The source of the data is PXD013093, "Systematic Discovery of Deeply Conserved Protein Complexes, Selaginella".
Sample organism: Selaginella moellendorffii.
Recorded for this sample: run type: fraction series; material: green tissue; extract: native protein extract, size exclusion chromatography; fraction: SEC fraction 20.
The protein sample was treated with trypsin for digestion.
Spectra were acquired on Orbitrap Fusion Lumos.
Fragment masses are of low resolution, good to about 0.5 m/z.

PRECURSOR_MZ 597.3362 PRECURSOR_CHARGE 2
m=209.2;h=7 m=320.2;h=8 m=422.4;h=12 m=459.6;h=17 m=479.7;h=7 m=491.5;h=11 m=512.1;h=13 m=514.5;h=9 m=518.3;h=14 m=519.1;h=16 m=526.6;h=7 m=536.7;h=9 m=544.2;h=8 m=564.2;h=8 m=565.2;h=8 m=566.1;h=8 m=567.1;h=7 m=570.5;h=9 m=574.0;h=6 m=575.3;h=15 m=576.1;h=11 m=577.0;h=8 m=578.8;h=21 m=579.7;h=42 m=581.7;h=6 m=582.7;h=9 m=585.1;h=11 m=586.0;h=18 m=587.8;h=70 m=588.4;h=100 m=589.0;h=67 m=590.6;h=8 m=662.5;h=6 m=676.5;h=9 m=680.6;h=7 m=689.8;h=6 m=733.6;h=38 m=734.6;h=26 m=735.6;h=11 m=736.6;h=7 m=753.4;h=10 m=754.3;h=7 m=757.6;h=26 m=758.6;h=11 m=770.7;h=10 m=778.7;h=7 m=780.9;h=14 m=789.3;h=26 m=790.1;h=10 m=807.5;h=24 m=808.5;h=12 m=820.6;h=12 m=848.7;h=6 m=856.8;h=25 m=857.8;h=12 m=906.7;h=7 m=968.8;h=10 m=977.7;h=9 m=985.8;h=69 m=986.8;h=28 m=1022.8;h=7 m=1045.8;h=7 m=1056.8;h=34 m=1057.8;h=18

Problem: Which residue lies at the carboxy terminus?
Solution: R = arginine.

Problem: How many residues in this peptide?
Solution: The peptide has 10 residues.

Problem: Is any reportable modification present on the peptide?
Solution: No modifications to list.

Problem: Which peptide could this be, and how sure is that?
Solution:
1) HAEVNELILR (confidence 0.99)

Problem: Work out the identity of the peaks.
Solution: b2 (209.2) | b3-H2O (320.2) | y4 (514.5) | p-H2O(2+) (588.4) | b6-H2O (662.5) | b6 (680.6) | y6 (757.6) | y6 iso1 (758.6) | y7 (856.8) | y7 iso1 (857.8) | b8 (906.7) | y8-NH3 (968.8) | y8 (985.8) | y8 iso1 (986.8) | y9 (1056.8) | y9 iso1 (1057.8)

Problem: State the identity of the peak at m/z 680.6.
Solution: mz=680.6; ion=b6; description=the first 6 residues (HAEVNE), charge 1+

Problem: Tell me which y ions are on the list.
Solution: y4, y6, y7, y8 and y9.